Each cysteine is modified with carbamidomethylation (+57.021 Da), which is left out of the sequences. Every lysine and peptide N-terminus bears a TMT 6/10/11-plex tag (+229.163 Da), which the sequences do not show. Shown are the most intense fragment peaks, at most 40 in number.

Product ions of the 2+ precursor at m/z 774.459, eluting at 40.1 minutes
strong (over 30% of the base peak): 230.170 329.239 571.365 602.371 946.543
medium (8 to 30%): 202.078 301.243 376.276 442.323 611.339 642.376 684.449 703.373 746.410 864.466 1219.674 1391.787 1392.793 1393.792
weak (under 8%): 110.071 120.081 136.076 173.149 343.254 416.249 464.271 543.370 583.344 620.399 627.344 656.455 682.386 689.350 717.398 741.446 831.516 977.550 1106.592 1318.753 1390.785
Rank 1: VIEIFDPEK, probability 99%
Modified residues: only the fixed ones
Formula: C67[13C]8H120N12[15N]2O20
Calculated monoisotopic mass: 1546.9012 Da
Matched intensity: 72%
Cleavages seen: 7 of 8
Identified fragments:
  120.081 imm. F
  230.170 tag ion
  301.243 a1
  329.239 b1
  376.276 y1
  442.323 b2
  543.370 a3
  571.365 b3
  602.371 y3
  656.455 a4
  684.449 b4
  717.398 y4
  831.516 b5
  864.466 y5
  946.543 b6
  977.550 y6
  1106.592 y7
  1219.674 y8

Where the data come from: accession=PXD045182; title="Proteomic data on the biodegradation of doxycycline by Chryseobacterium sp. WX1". Organism of origin: Chryseobacterium sp. P567. Sample details: strain: WX1; material: cells; time: 24 h; medium: doxycycline degradation medium. Peptides were produced with trypsin as the protease. Acquisition: HCD on Orbitrap Exploris 480.